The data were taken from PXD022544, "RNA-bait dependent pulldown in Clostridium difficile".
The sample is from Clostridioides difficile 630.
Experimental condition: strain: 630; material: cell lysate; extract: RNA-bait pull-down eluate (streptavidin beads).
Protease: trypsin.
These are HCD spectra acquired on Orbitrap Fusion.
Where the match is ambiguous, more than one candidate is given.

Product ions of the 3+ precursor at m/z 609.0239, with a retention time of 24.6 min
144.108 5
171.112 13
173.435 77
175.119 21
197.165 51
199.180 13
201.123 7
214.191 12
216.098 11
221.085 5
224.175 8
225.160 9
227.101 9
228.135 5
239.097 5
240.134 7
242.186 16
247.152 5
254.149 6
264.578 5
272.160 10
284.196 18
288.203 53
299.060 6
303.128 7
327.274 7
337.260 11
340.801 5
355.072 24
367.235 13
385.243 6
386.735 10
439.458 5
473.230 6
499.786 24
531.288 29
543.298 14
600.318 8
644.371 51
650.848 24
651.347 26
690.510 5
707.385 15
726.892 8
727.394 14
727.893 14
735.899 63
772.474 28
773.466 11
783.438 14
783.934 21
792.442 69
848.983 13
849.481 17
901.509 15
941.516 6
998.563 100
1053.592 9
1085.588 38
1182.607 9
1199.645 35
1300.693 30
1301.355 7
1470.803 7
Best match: KIIGLTNSPEKLNEIR, near certain
Modifications: none
Theoretical neutral mass: 1824.0469 Da
Precursor error: +1.6 ppm
Share of listed intensity explained: 78%
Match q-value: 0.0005
Order not shown by the fragments: N13-E14
Identified fragments: y8 at 998.56; y14 2+ at 792.44; y13 2+ at 735.90; y2 at 288.20; y5 at 644.37; y9 at 1085.59; y10 at 1199.65; y11 at 1300.69; y4 at 531.29; y6 at 772.47; y11 2+ isotope at 651.35; y8 2+ at 499.79; y11 2+ at 650.85; y1 at 175.12; y14-NH3 2+ at 783.93; internal IIG at 284.20; y15 2+ isotope at 849.48; b2 at 242.19; y12 2+ at 707.39; y7 at 901.51; y14-H2O 2+ at 783.44; y13-NH3 2+ isotope at 727.89; y13-NH3 2+ at 727.39; y9 2+ at 543.30; y15 2+ at 848.98; internal IG at 171.11; a2 at 214.19; internal TN at 216.10; b3-H2O at 337.26; internal GLT at 272.16; y6 2+ at 386.74; b2-NH3 at 225.16; y10-NH3 at 1182.61; b10 at 1053.59; internal PE at 227.10; b2-H2O at 224.18; y13-H2O 2+ at 726.89; y10 2+ at 600.32; internal TNS at 303.13; a3 at 327.27; y13 at 1470.80; internal IGLT at 385.24; internal GLT-H2O at 254.15; internal LN at 228.14